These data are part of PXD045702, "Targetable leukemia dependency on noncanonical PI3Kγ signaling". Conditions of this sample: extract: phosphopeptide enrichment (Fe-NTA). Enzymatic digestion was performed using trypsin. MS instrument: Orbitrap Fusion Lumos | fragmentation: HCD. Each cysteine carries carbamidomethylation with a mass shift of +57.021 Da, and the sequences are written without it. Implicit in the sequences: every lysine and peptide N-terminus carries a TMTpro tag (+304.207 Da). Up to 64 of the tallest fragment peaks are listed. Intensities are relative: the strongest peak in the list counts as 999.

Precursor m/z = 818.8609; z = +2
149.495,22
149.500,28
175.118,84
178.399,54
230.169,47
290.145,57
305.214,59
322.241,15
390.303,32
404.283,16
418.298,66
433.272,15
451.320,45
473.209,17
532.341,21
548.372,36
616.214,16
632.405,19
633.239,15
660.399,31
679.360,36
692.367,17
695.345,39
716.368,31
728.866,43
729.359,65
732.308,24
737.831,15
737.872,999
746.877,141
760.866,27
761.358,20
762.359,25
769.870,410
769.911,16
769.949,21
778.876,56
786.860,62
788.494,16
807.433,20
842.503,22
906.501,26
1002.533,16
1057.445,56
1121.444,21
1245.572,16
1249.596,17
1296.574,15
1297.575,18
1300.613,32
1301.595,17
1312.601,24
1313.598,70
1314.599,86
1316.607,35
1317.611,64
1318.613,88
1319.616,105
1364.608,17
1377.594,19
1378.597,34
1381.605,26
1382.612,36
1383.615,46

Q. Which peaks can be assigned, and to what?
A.
175.12: y1+ +R
290.15: y2+ +D
418.30: b1+ +I
532.34: b2+ +N
660.40: b3+ +Q
807.43: b4+ +M[Oxidation]
906.50: b5+ +V
473.21: y4-H3PO4+
633.24: y5-H3PO4+
732.31: y6-H3PO4+
1121.44: y9-H3PO4+
842.50: b5-CH4SO+
1002.53: b6-CH4SO+
1249.60: b8-H3PO4+
390.30: a1+
632.41: a3+
769.87: prec-H3PO4++
786.86: prec-CH4SO++
305.21: whole tag

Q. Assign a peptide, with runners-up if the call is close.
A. {"INQM[Oxidation]VCNS[Phospho]DR": "99%"}

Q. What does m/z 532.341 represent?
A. For m/z 532.341, the assignment is b2+: the first 2 residues (IN), charge 1+.